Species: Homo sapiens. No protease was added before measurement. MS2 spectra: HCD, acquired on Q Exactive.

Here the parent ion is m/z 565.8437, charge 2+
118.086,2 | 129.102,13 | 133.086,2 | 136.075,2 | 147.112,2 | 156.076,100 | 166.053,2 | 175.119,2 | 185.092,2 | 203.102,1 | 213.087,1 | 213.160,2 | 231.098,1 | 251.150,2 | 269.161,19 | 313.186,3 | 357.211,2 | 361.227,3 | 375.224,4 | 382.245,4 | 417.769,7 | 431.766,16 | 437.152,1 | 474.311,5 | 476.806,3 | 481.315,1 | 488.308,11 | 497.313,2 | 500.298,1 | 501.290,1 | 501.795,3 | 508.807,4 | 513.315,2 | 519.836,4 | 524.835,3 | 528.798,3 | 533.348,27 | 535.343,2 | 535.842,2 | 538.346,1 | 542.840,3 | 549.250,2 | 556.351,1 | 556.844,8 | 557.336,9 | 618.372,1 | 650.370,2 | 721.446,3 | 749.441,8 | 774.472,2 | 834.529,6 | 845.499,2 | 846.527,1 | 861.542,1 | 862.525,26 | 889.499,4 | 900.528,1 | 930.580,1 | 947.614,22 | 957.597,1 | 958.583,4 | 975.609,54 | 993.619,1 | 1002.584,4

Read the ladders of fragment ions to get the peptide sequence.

The precursor has m/z 565.8437 and charge 2+, which gives a neutral mass of 1129.673 Da.

y series from the C-terminal end, starting value H2O + H+ (19.018):
y1 156.076: +137.058 = H
y2 269.161: +113.085 = L/I
y3 382.245: +113.084 = L/I
y4 481.315: +99.070 = V
y5 618.372: +137.057 = H
y6 774.472: +156.100 = R
y7 889.499: +115.027 = D
y8 1002.584: +113.085 = L/I
Remainder from the last y ion to MH+: 128.10 = K

The b ions, taken from the N-terminus, build up from a proton (1.007):
b? 357.211: +356.204 = an open gap
b? 513.315: +156.104 = R
b? 650.370: +137.055 = H
b? 749.441: +99.071 = V
b? 862.525: +113.084 = L/I
b? 975.609: +113.084 = L/I
Delta mass, final b ion to full peptide (MH+ minus water): 137.06 = H

The peptide in the match is KLDRHVLIH, at 1129.672 Da by calculation. These steps cannot tell L from I.

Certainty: near certain
Annotation: y1 156.076, int VL 213.160, y2-18 251.150, y2 269.161, b3 357.211, b6(2+) 375.224, y3 382.245, b7(2+) 431.766, y4 481.315, b8(2+) 488.308, y8(2+) 501.795, b4 513.315, y5 618.372, b5 650.370, a6 721.446, b6 749.441, y6 774.472, a7 834.529, b7-17 845.499, b7 862.525, y7 889.499, a8 947.614, b8-18 957.597, b8-17 958.583, b8 975.609, y8 1002.584